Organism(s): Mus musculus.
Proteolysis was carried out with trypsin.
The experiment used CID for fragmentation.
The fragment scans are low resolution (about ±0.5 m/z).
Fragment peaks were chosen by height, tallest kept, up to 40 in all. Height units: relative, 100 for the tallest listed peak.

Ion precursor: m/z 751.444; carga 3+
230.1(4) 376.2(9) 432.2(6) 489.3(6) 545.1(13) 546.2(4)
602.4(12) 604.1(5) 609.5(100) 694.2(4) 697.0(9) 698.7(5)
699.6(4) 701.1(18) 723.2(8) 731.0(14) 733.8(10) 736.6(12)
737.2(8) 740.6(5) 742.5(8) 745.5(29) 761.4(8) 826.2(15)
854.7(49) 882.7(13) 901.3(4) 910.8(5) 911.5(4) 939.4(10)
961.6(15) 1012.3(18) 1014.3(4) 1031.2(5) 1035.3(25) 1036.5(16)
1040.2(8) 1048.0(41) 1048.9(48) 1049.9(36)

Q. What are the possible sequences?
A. [TMT6plex]-TTLPMFDK[TMT6plex]EELLK[TMT6plex] 99%

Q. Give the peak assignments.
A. {"y1": 376.2, "b2": 432.2, "y2": 489.3, "b3": 545.1, "b3+i": 546.2, "y3": 602.4, "y6(2+)": 609.5, "b8(2+)": 697.0, "y8(2+)": 740.6, "p-18(3+)": 745.5, "b9(2+)": 761.4, "b10(2+)": 826.2, "y10(2+)": 854.7, "b11(2+)": 882.7, "y11(2+)": 910.8, "b12(2+)": 939.4, "y12(2+)": 961.6, "b7": 1035.3}

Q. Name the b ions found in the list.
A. b2, b3, b7, b8, b9, b10, b11 and b12.

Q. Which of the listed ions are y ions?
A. y1, y2, y3, y6, y8, y10, y11 and y12.

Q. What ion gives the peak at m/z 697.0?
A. m/z 697.0 is b8(2+): the first 8 residues (TTLPMFDK), charge 2+.

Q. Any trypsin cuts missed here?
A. The peptide has 1, after K8.